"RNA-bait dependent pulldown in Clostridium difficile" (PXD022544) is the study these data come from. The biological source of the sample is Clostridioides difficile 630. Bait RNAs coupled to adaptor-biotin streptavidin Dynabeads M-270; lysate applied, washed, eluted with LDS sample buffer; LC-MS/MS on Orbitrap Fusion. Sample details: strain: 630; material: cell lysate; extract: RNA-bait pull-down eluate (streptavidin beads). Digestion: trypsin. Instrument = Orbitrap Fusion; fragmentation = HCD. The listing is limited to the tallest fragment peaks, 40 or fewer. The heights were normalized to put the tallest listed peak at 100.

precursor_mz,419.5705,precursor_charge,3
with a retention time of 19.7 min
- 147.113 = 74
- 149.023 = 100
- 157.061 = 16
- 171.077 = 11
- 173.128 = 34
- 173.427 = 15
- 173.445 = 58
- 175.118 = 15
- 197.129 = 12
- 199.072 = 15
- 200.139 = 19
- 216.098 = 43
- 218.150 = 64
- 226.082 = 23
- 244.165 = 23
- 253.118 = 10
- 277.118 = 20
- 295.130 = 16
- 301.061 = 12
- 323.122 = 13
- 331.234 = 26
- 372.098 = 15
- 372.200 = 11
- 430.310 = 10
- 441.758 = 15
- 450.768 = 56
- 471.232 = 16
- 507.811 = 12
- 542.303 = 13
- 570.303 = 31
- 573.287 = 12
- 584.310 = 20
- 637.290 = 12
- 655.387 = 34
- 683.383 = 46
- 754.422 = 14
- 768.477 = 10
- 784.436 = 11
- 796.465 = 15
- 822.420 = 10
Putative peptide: NEIERGQVLAK
Confidence: very high, 99%
Runners-up: none found
PTMs: none
Molecular formula: C53H93N17O18
Calculated mass: 1255.6884 Da
Precursor error: +1.0 ppm
Bond coverage: 4 of 10
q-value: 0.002
Taxon: Clostridioides difficile
Residues the ladder does not order: N1-I3, E4-V8
Annotation:
147.113 y(1)
218.150 y(2)
450.768 y(8) 2+
216.098 a(2)
331.234 y(3)
226.082 b(2)-H2O
200.139 y(2)-H2O
471.232 int ERGQ
441.758 y(8)-H2O 2+